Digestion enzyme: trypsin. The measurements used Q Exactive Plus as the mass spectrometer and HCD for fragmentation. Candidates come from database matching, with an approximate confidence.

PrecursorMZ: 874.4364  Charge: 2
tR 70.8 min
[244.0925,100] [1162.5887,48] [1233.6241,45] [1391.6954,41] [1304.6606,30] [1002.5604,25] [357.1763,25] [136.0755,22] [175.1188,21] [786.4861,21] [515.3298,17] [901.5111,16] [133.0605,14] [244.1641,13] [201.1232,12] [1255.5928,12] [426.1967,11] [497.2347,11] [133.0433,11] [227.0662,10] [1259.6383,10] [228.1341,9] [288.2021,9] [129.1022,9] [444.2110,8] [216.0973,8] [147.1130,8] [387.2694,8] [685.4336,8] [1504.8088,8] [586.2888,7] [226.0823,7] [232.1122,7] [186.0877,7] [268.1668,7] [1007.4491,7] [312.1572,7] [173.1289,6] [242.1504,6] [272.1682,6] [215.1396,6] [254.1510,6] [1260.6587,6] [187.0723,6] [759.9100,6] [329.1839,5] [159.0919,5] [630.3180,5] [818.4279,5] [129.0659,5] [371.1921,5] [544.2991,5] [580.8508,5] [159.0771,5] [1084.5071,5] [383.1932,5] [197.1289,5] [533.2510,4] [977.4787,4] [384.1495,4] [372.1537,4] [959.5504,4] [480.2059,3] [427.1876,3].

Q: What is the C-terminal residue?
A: It is arginine (R).

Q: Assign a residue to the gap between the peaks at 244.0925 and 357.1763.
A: A difference of 113.0838 is observed; it matches leucine or isoleucine (L/I), residue mass 113.0841.

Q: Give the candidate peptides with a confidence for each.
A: DQLSAAC[Carbamidomethyl]TDTGIQVLR 99%

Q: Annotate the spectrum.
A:
133.0433: C(cam) immonium
159.0771: int. SA
173.1289: int. LS-CO
175.1188: y1
201.1232: int. LS
216.0973: a2
226.0823: b2-H2O
227.0662: b2-NH3
228.1341: int. QV
242.1504: int. QL
244.0925: b2
288.2021: y2
329.1839: a3
357.1763: b3
387.2694: y3
426.1967: b4-H2O
444.2110: b4
497.2347: b5-H2O
515.3298: y4
586.2888: b6
685.4336: y6
786.4861: y7
901.5111: y8
1002.5604: y9
1162.5887: y10
1233.6241: y11
1304.6606: y12
1391.6954: y13

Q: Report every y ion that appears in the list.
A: y1, y2, y3, y4, y6, y7, y8, y9, y10, y11, y12 and y13.

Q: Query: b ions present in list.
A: b2, b3, b4 and b6.

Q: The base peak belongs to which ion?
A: The peak at m/z 244.0925 is the ion b2, which here means the first 2 residues (DQ), charge 1+.